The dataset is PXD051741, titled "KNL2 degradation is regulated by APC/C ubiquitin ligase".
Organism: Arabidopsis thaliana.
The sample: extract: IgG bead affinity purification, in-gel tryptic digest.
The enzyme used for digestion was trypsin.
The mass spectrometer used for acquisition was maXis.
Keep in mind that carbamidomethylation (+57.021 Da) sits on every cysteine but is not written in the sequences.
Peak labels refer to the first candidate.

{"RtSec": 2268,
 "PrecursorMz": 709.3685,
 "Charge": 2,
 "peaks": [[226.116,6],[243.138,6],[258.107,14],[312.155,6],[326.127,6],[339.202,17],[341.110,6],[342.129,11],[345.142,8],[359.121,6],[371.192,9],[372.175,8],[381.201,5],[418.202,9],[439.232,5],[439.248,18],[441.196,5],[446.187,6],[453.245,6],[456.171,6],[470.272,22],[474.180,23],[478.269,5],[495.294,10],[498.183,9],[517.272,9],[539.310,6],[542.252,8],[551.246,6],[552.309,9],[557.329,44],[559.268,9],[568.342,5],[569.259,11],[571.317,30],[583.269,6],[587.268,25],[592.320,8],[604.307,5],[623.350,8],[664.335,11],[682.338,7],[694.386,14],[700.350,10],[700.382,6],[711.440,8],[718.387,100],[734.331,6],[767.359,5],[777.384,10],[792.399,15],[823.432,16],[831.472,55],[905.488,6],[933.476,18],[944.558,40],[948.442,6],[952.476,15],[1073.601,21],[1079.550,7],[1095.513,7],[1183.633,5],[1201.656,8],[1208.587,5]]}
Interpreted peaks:
| m/z | ion |
|---|---|
| 258.107 | int EQ |
| 345.142 | b3 |
| 371.192 | int QEL |
| 446.187 | a4 |
| 453.245 | y4-NH3 |
| 456.171 | b4-H2O |
| 470.272 | y4 |
| 474.180 | b4 |
| 559.268 | a5 |
| 569.259 | b5-H2O |
| 571.317 | y5 |
| 587.268 | b5 |
| 592.320 | y10-H2O²⁺ |
| 682.338 | b6-H2O |
| 700.350 | b6 |
| 700.382 | y6-H2O |
| 718.387 | y6 |
| 831.472 | y7 |
| 944.558 | y8 |
| 1073.601 | y9 |
| 1183.633 | y10-H2O |
| 1201.656 | y10 |
Leading candidate: SEQELIFTPTPR - very strong
Modifications: none
Precursor mass error: -1.7 ppm
Explained intensity: 52%
Cleavages seen: 7 of 11
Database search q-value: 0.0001
Source protein: Probable pre-mRNA-splicing factor ATP-dependent RNA helicase DEAH9 (At4g18465, F4JRJ6)
Protein positions: 321-332